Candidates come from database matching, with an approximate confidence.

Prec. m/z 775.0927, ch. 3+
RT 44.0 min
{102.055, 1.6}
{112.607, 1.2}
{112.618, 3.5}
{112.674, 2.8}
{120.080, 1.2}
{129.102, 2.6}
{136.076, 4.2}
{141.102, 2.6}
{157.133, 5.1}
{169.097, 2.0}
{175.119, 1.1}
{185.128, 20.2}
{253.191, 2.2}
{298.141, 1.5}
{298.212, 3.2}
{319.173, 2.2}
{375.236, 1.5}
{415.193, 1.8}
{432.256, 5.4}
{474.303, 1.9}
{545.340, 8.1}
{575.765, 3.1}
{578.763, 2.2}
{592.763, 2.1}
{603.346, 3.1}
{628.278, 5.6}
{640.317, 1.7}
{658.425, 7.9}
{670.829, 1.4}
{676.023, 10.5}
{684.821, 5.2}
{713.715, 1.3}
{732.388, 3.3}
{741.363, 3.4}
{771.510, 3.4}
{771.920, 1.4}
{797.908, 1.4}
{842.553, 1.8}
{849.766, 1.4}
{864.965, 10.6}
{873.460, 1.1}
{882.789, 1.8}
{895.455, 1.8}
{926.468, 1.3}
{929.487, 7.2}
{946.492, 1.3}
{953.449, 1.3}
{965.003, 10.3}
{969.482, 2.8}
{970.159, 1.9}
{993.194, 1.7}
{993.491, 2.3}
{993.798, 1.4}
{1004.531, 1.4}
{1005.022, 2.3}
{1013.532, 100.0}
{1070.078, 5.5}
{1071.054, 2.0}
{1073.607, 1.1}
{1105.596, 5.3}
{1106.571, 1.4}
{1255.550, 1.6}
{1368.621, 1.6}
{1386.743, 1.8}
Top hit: IAIPAEWRPSEGC[Propionamide]ALLLLSGR (medium)
Precursor neutral mass: 2322.256 Da
Ions assigned: y(1) at 175.12; y(3) at 319.17; y(4) at 432.26; y(5) at 545.34; y(6) at 658.43; y(7) at 771.51; y(8) at 842.55; y(10) at 1073.61; y(13) at 1386.74; y(14) 2+ at 771.92; y(15) 2+ at 864.97; y(16) 2+ at 929.49; y(17) 2+ at 965.00; y(18) 2+ at 1013.53; y(18) 3+ at 676.02; y(19) 2+ at 1070.08; y(19) 3+ at 713.72; y(20) 2+ at 1105.60; b(2) at 185.13; b(3) at 298.21; b(13) 2+ at 741.36; y(18)-H2O 2+ at 1004.53; y(18)-NH3 2+ at 1005.02; a(2) at 157.13; internal PA-CO at 141.10; internal PA at 169.10; internal PAE at 298.14; internal PAEWR at 640.32; imm E at 102.06

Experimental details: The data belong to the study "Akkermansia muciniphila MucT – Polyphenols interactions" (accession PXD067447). The sample is from Akkermansia muciniphila ATCC BAA-835. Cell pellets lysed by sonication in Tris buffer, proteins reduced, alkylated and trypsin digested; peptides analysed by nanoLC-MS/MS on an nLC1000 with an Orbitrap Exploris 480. Protease: trypsin. Run on Orbitrap Exploris 480, fragmented with HCD.